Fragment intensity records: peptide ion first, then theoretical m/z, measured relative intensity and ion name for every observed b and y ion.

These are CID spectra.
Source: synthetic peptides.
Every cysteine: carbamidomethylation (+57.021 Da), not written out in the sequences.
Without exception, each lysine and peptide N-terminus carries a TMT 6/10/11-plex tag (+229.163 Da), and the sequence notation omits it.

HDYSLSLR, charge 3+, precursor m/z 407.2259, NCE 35
Peak: 175.119 / 21 (y(1)); Peak: 184.118 / 5 (b(1)^2+); Peak: 188.121 / 2 (y(3)^2+); Peak: 241.632 / 29 (b(2)^2+); Peak: 244.663 / 3 (y(4)^2+);
Peak: 288.203 / 41 (y(2)); Peak: 323.163 / 84 (b(3)^2+); Peak: 366.679 / 56 (b(4)^2+); Peak: 367.229 / 56 (b(1)); Peak: 369.711 / 9 (y(6)^2+);
Peak: 375.235 / 95 (y(3)); Peak: 423.221 / 7 (b(5)^2+); Peak: 427.224 / 3 (y(7)^2+); Peak: 466.737 / 63 (b(6)^2+); Peak: 482.256 / 55 (b(2));
Peak: 488.319 / 59 (y(4)); Peak: 523.279 / 45 (b(7)^2+); Peak: 575.351 / 100 (y(5)); Peak: 645.319 / 8 (b(3)); Peak: 732.351 / 11 (b(4));
Peak: 738.414 / 6 (y(6))

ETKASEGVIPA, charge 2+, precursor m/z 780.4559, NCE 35
Peak: 552.819 / 7 (b(6)^2+); Peak: 581.329 / 9 (b(7)^2+); Peak: 630.864 / 38 (b(8)^2+); Peak: 687.406 / 100 (b(9)^2+); Peak: 735.932 / 3 (b(10)^2+);
Peak: 1260.720 / 3 (b(8)); Peak: 1373.804 / 6 (b(9))

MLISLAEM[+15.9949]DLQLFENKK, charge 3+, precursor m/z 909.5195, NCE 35
Peak: 376.276 / 25 (y(1)); Peak: 474.295 / 50 (b(2)); Peak: 587.379 / 50 (b(3)); Peak: 674.411 / 25 (b(4)); Peak: 739.461 / 100 (y(8)^2+);
Peak: 787.495 / 25 (b(5)); Peak: 847.577 / 25 (y(3)); Peak: 858.532 / 50 (b(6)); Peak: 970.532 / 25 (y(12)^2+); Peak: 976.619 / 25 (y(4));
Peak: 987.575 / 25 (b(7)); Peak: 1070.590 / 75 (y(14)^2+); Peak: 1123.688 / 50 (y(5)); Peak: 1127.132 / 25 (y(15)^2+); Peak: 1183.674 / 25 (y(16)^2+);
Peak: 1249.637 / 75 (b(9))

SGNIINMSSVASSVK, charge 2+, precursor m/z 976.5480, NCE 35
Peak: 317.202 / 9 (b(1)); Peak: 374.224 / 8 (b(2)); Peak: 376.276 / 69 (y(1)); Peak: 475.344 / 28 (y(2)); Peak: 488.267 / 84 (b(3));
Peak: 562.376 / 38 (y(3)); Peak: 601.351 / 97 (b(4)); Peak: 649.408 / 73 (y(4)); Peak: 676.376 / 2 (y(11)^2+); Peak: 714.435 / 90 (b(5));
Peak: 720.445 / 100 (y(5)); Peak: 732.918 / 2 (y(12)^2+); Peak: 818.451 / 4 (y(14)^2+); Peak: 819.514 / 28 (y(6)); Peak: 828.478 / 86 (b(6));
Peak: 906.546 / 55 (y(7)); Peak: 959.518 / 84 (b(7)); Peak: 993.578 / 69 (y(8)); Peak: 1046.550 / 32 (b(8)); Peak: 1124.618 / 43 (y(9));
Peak: 1133.582 / 26 (b(9)); Peak: 1232.651 / 37 (b(10)); Peak: 1238.661 / 98 (y(10)); Peak: 1303.688 / 40 (b(11)); Peak: 1351.745 / 62 (y(11));
Peak: 1390.720 / 13 (b(12)); Peak: 1464.829 / 10 (y(12)); Peak: 1477.752 / 11 (b(13)); Peak: 1576.820 / 16 (b(14)); Peak: 1578.872 / 7 (y(13));
Peak: 1635.894 / 9 (y(14))

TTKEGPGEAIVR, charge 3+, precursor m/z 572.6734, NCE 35
Peak: 175.119 / 24 (y(1)); Peak: 274.187 / 2 (y(2)); Peak: 322.690 / 4 (y(6)^2+); Peak: 331.218 / 5 (b(1)); Peak: 371.216 / 4 (y(7)^2+);
Peak: 387.271 / 4 (y(3)); Peak: 395.265 / 9 (b(3)^2+); Peak: 399.727 / 2 (y(8)^2+); Peak: 432.266 / 5 (b(2)); Peak: 458.309 / 31 (y(4));
Peak: 459.787 / 58 (b(4)^2+); Peak: 464.248 / 4 (y(9)^2+); Peak: 488.297 / 29 (b(5)^2+); Peak: 536.824 / 11 (b(6)^2+); Peak: 565.335 / 9 (b(7)^2+);
Peak: 587.351 / 4 (y(5)); Peak: 629.856 / 85 (b(8)^2+); Peak: 642.877 / 11 (y(10)^2+); Peak: 644.373 / 5 (y(6)); Peak: 665.374 / 78 (b(9)^2+);
Peak: 693.401 / 33 (y(11)^2+); Peak: 721.916 / 100 (b(10)^2+); Peak: 741.425 / 15 (y(7)); Peak: 771.451 / 84 (b(11)^2+); Peak: 798.447 / 27 (y(8));
Peak: 918.566 / 4 (b(4)); Peak: 927.489 / 7 (y(9))

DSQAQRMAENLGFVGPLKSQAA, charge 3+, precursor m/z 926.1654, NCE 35
Peak: 345.197 / 14 (b(1)); Peak: 376.183 / 1 (y(4)); Peak: 432.229 / 2 (b(2)); Peak: 458.246 / 5 (b(6)^2+); Peak: 472.292 / 7 (y(7)^2+);
Peak: 500.803 / 5 (y(8)^2+); Peak: 523.766 / 2 (b(7)^2+); Peak: 550.337 / 5 (y(9)^2+); Peak: 559.285 / 3 (b(8)^2+); Peak: 560.288 / 5 (b(3));
Peak: 623.806 / 22 (b(9)^2+); Peak: 631.325 / 5 (b(4)); Peak: 652.382 / 3 (y(11)^2+); Peak: 680.827 / 29 (b(10)^2+); Peak: 708.924 / 2 (y(12)^2+);
Peak: 733.441 / 16 (y(5)); Peak: 737.370 / 25 (b(11)^2+); Peak: 759.383 / 5 (b(5)); Peak: 765.880 / 63 (b(12)^2+); Peak: 830.467 / 29 (y(14)^2+);
Peak: 839.414 / 100 (b(13)^2+); Peak: 846.525 / 10 (y(6)); Peak: 865.986 / 4 (y(15)^2+); Peak: 888.949 / 37 (b(14)^2+); Peak: 915.485 / 8 (b(6));
Peak: 917.459 / 19 (b(15)^2+); Peak: 931.506 / 1 (y(16)^2+); Peak: 943.577 / 26 (y(7)); Peak: 965.986 / 2 (b(16)^2+); Peak: 1000.599 / 75 (y(8));
Peak: 1009.556 / 7 (y(17)^2+); Peak: 1022.528 / 4 (b(17)^2+); Peak: 1046.525 / 3 (b(7)); Peak: 1073.586 / 5 (y(18)^2+); Peak: 1099.667 / 23 (y(9));
Peak: 1109.104 / 4 (y(19)^2+); Peak: 1117.562 / 10 (b(8)); Peak: 1173.134 / 1 (y(20)^2+); Peak: 1201.157 / 1 (b(18)^2+); Peak: 1216.650 / 27 (y(21)^2+);
Peak: 1244.673 / 4 (b(19)^2+); Peak: 1246.605 / 8 (b(9)); Peak: 1303.757 / 23 (y(11)); Peak: 1308.702 / 1 (b(20)^2+); Peak: 1360.648 / 2 (b(10));
Peak: 1416.841 / 4 (y(12)); Peak: 1473.732 / 2 (b(11)); Peak: 1530.753 / 7 (b(12)); Peak: 1677.822 / 2 (b(13)); Peak: 1776.890 / 2 (b(14));
Peak: 1833.911 / 1 (b(15))

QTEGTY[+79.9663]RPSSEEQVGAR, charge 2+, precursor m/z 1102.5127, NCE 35
Peak: 358.229 / 9 (b(1)); Peak: 402.246 / 8 (y(4)); Peak: 459.276 / 12 (b(2)); Peak: 530.305 / 45 (y(5)); Peak: 588.319 / 72 (b(3));
Peak: 608.307 / 3 (y(11)^2+); Peak: 645.341 / 10 (b(4)); Peak: 659.347 / 62 (y(6)); Peak: 708.822 / 2 (b(10)^2+); Peak: 746.388 / 11 (b(5));
Peak: 773.343 / 12 (b(11)^2+); Peak: 780.346 / 3 (y(13)^2+); Peak: 788.390 / 9 (y(7)); Peak: 808.857 / 13 (y(14)^2+); Peak: 837.864 / 2 (b(12)^2+);
Peak: 873.378 / 3 (y(15)^2+); Peak: 875.422 / 66 (y(8)); Peak: 901.893 / 8 (b(13)^2+); Peak: 923.902 / 12 (y(16)^2+); Peak: 962.454 / 13 (y(9));
Peak: 979.938 / 26 (b(15)^2+); Peak: 989.418 / 14 (b(6)); Peak: 1015.457 / 47 (b(16)^2+); Peak: 1059.506 / 100 (y(10)); Peak: 1145.519 / 25 (b(7));
Peak: 1215.608 / 9 (y(11)); Peak: 1329.604 / 6 (b(9)); Peak: 1416.636 / 2 (b(10)); Peak: 1458.637 / 4 (y(12)); Peak: 1545.678 / 28 (b(11));
Peak: 1559.685 / 8 (y(13)); Peak: 1616.706 / 43 (y(14)); Peak: 1674.721 / 22 (b(12)); Peak: 1745.749 / 2 (y(15)); Peak: 1802.780 / 10 (b(13));
Peak: 1846.797 / 7 (y(16)); Peak: 1901.848 / 9 (b(14)); Peak: 1958.869 / 3 (b(15))

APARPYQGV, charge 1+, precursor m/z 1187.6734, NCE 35
Peak: 398.260 / 5 (b(2)); Peak: 469.297 / 14 (b(3)); Peak: 563.282 / 39 (y(5)); Peak: 625.398 / 95 (b(4)); Peak: 719.383 / 19 (y(6));
Peak: 790.421 / 3 (y(7)); Peak: 885.514 / 14 (b(6)); Peak: 887.473 / 100 (y(8)); Peak: 1013.573 / 95 (b(7)); Peak: 1070.594 / 56 (b(8))

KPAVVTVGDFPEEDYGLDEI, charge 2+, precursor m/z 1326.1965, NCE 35
Peak: 489.255 / 1 (y(4)); Peak: 546.277 / 1 (y(5)); Peak: 587.428 / 89 (b(1)); Peak: 684.481 / 2 (b(2)); Peak: 709.340 / 7 (y(6));
Peak: 736.948 / 23 (b(10)^2+); Peak: 755.518 / 15 (b(3)); Peak: 785.474 / 4 (b(11)^2+); Peak: 824.367 / 3 (y(7)); Peak: 849.995 / 10 (b(12)^2+);
Peak: 854.586 / 46 (b(4)); Peak: 914.516 / 18 (b(13)^2+); Peak: 953.655 / 64 (b(5)); Peak: 972.030 / 75 (b(14)^2+); Peak: 1053.562 / 37 (b(15)^2+);
Peak: 1054.703 / 38 (b(6)); Peak: 1082.452 / 49 (y(9)); Peak: 1138.614 / 37 (b(17)^2+); Peak: 1153.771 / 68 (b(7)); Peak: 1179.505 / 49 (y(10));
Peak: 1196.128 / 100 (b(18)^2+); Peak: 1210.792 / 19 (b(8)); Peak: 1260.649 / 73 (b(19)^2+); Peak: 1325.819 / 9 (b(9)); Peak: 1326.574 / 11 (y(11));
Peak: 1441.601 / 1 (y(12)); Peak: 1472.888 / 98 (b(10)); Peak: 1498.622 / 19 (y(13)); Peak: 1569.940 / 1 (b(11)); Peak: 1597.690 / 5 (y(14));
Peak: 1698.983 / 20 (b(12)); Peak: 1797.807 / 3 (y(16)); Peak: 1828.026 / 12 (b(13)); Peak: 1943.053 / 13 (b(14))

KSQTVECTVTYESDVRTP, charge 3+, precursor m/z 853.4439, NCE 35
Peak: 373.219 / 3 (y(3)); Peak: 401.763 / 4 (b(3)^2+); Peak: 402.198 / 1 (y(7)^2+); Peak: 452.287 / 9 (b(4)^2+); Peak: 472.288 / 44 (y(4));
Peak: 501.821 / 8 (b(5)^2+); Peak: 534.254 / 1 (y(9)^2+); Peak: 566.342 / 22 (b(6)^2+); Peak: 587.315 / 6 (y(5)); Peak: 646.358 / 22 (b(7)^2+);
Peak: 674.347 / 20 (y(6)); Peak: 696.881 / 27 (b(8)^2+); Peak: 714.327 / 2 (y(12)^2+); Peak: 746.416 / 32 (b(9)^2+); Peak: 778.849 / 4 (y(13)^2+);
Peak: 796.940 / 29 (b(10)^2+); Peak: 802.519 / 4 (b(3)); Peak: 803.389 / 16 (y(7)); Peak: 828.383 / 1 (y(14)^2+); Peak: 878.471 / 5 (b(11)^2+);
Peak: 903.566 / 3 (b(4)); Peak: 942.992 / 28 (b(12)^2+); Peak: 966.453 / 19 (y(8)); Peak: 986.509 / 6 (b(13)^2+); Peak: 1002.635 / 6 (b(5));
Peak: 1044.022 / 100 (b(14)^2+); Peak: 1067.500 / 33 (y(9)); Peak: 1093.556 / 8 (b(15)^2+); Peak: 1131.677 / 7 (b(6)); Peak: 1166.569 / 11 (y(10));
Peak: 1171.607 / 5 (b(16)^2+); Peak: 1222.131 / 1 (b(17)^2+); Peak: 1267.616 / 6 (y(11)); Peak: 1291.708 / 1 (b(7)); Peak: 1392.756 / 2 (b(8));
Peak: 1427.647 / 5 (y(12)); Peak: 1491.824 / 2 (b(9)); Peak: 1556.690 / 4 (y(13))